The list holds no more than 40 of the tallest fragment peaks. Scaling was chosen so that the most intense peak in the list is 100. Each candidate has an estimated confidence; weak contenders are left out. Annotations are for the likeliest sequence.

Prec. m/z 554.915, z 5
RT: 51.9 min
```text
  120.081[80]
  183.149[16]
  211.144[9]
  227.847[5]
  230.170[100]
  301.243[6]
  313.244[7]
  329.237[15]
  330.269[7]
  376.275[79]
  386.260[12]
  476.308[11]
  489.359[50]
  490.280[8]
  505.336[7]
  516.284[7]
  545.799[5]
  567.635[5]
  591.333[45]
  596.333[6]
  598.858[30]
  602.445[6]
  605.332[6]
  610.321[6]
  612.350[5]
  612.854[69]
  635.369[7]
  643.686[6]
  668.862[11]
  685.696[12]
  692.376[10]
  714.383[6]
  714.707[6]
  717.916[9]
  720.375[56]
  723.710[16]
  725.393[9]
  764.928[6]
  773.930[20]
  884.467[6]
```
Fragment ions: immonium F = 120.081, int PL-28 = 183.149, int PL = 211.144, intact tag = 230.170, a(1) = 301.243, b(1) = 329.237, y(1) = 376.275, b(2) = 476.308, y(2) = 489.359, int FK(tmt) = 505.336, b(3) = 591.333, y(3) = 602.445, y(8)-18^2+ = 610.321, b(6)^2+ = 612.854, y(12)^3+ = 635.369, y(9)^2+ = 668.862, a(4) = 692.376, b(8)^2+ = 717.916, b(4) = 720.375, y(10)^2+ = 725.393, y(11)-18^2+ = 764.928, y(11)^2+ = 773.930
Proposed peptide: (tmt)-VFDEFK(tmt)PLVEEPQNLIK(tmt) with a potassium ion in place of a proton (+37.956 Da); the site is not settled
ID confidence: 0.90
Protein match: Albumin (ALB, P02768)
Protein positions: 397-413

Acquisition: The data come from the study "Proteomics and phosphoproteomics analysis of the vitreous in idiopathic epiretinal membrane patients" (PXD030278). Sample source (organism): Homo sapiens. Vitreous lysed with protease and phosphatase inhibitors, acetone-precipitated, trypsin-digested, TMT-labelled, high-pH RP fractionated into 9 fractions, IMAC phosphopeptide enrichment; nanoLC-MS/MS on Orbitrap Exploris 480 with FAIMS, DDA HCD. Proteins were cut into peptides with trypsin. Spectra from Orbitrap Exploris 480, fragmentation method HCD.